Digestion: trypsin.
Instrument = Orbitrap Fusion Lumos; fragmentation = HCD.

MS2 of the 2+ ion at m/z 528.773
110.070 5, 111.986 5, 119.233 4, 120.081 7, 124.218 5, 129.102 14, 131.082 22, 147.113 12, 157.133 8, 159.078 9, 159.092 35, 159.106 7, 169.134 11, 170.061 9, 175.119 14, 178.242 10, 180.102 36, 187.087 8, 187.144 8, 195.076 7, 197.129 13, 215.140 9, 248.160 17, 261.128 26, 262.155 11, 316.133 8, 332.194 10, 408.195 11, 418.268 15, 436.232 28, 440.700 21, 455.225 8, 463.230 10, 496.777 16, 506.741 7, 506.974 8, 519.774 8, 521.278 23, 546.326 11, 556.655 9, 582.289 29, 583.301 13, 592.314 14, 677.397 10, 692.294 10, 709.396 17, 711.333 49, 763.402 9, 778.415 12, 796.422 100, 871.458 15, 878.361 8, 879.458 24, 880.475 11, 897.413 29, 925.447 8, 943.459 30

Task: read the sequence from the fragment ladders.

The precursor is at m/z 528.773, its charge is 2+, and its neutral mass is 1055.531 Da.

y ladder from the C-terminus, baseline water + proton = 19.018:
y1 147.113: +128.095 = K
y2 248.160: +101.047 = T
y4 418.268: +170.108 = possibly A + V, or G + L/I
y5 546.326: +128.058 = Q
y6 709.396: +163.070 = Y
y7 796.422: +87.026 = S
y8 943.459: +147.037 = M(+15.99)
Between the last y ion and the whole peptide (MH+): 113.08 = L/I

Putting the steps together: LM(ox)SYQ[gap 170.108]TK. This is not a full sequence. L stands for leucine or isoleucine, which have the same mass.

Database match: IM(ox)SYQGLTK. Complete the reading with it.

- GL: calculated 170.106, observed 170.108
The whole peptide comes to 1055.532 Da, against 1055.531 measured.

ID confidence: 99%
Peak annotations:
| m/z | ion |
|---|---|
| 147.113 | y1+ |
| 248.160 | y2+ |
| 418.268 | y4+ |
| 546.326 | y5+ |
| 709.396 | y6+ |
| 796.422 | y7+ |
| 943.459 | y8+ |
| 261.128 | b2+ |
| 129.102 | y1-H2O+ |
| 778.415 | y7-H2O+ |
| 879.458 | y8-CH4SO+ |
| 925.447 | y8-H2O+ |
| 463.230 | y8-H2O++ |
| 197.129 | b2-CH4SO+ |
| 496.777 | precursor-CH4SO++ |
| 519.774 | precursor-H2O++ |
Probably mixed in: SAWEYSGQK (2+), giving b2+ 159.078, y3+ 332.194, y5+ 582.289, y6+ 711.333, y7+ 897.413